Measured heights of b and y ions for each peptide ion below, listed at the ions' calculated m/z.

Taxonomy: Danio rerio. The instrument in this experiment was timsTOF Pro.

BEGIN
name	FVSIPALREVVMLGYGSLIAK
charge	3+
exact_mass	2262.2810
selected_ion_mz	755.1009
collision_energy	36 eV
m/z|rel. int.|Annotation
218.150|974|y2
247.144|2316|b2
331.234|1646|y3
334.176|10000|b3
404.732|1753|y8 2+
444.318|1559|y4
447.260|476|b4
461.274|584|y9 2+
507.293|649|b9 2+
526.794|1364|y10 2+
531.350|1299|y5
544.313|736|b5
556.827|519|b10 2+
576.328|714|y11 2+
588.372|1061|y6
606.361|1602|b11 2+
615.350|909|b6
671.881|563|b12 2+
728.423|498|b13 2+
751.435|1559|y7
756.934|736|b14 2+
768.434|757|y14 2+
808.456|952|y8
824.976|1061|y15 2+
838.466|411|b15 2+
860.495|1472|y16 2+
884.535|217|b8
909.021|476|y17 2+
910.492|995|b17 2+
921.540|779|y9
965.563|1017|y18 2+
1009.079|909|y19 2+
1013.578|952|b9
1052.581|476|y10
1058.614|433|y20 2+
1059.095|1061|b20 2+
1112.646|476|b10
1151.649|714|y11
1211.715|390|b11
1250.718|866|y12
1342.755|931|b12
END

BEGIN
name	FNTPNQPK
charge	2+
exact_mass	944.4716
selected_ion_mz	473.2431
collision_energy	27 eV
m/z|rel. int.|Annotation
244.166|2479|y2
262.119|3862|b2
363.166|2155|b3
372.224|3171|y3
460.219|772|b4
486.267|2073|y4
574.262|366|b5
583.320|10000|y5
684.367|3538|y6
798.410|1586|y7
799.373|1666|b7
END

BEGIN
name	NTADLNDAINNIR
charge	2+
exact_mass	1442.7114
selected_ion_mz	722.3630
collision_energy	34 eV
m/z|rel. int.|Annotation
216.098|1219|b2
287.135|5244|b3
288.203|2317|y2
402.162|8657|b4
402.246|3538|y3
515.246|3660|b5
516.289|10000|y4
629.289|2927|b6
629.373|5488|y5
700.410|8413|y6
744.316|2439|b7
815.437|5488|y7
929.480|6465|y8
1042.564|4390|y9
1157.591|4268|y10
1228.628|1219|y11
1269.607|1586|b12
END

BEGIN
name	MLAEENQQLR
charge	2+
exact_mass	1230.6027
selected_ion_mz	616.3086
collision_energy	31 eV
m/z|rel. int.|Annotation
245.132|3860|b2
288.203|9297|y2
316.169|8423|b3
416.262|7017|y3
445.212|10000|b4
544.320|5264|y4
574.254|4561|b5
658.363|6489|y5
688.297|3508|b6
787.406|6313|y6
916.448|8770|y7
944.414|3157|b8
987.485|8945|y8
1100.569|1754|y9
END

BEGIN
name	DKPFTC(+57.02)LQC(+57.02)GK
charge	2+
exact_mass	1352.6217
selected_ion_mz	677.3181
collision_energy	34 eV
m/z|rel. int.|Annotation
244.129|2500|b2
341.182|1833|b3
364.165|5166|y3
488.250|3501|b4
492.223|3083|y4
605.308|7168|y5
749.329|3916|b6
765.338|3916|y6
866.386|10000|y7
1013.454|3667|y8
1110.507|3916|y9
END

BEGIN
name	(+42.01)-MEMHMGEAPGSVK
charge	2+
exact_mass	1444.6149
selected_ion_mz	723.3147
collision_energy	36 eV
m/z|rel. int.|Annotation
246.181|2949|y2
303.101|1475|b2
333.213|1014|y3
390.235|829|y4
434.141|1890|b3
487.287|10000|y5
558.325|3594|y6
571.200|8389|b4
687.367|2028|y7
702.241|4009|b5
744.389|4700|y8
759.262|1290|b6
875.429|8203|y9
888.305|3179|b7
959.342|4102|b8
1012.488|2350|y10
1113.416|415|b10
1143.529|645|y11
1200.448|2396|b11
1272.571|1752|y12
1299.517|1245|b12
END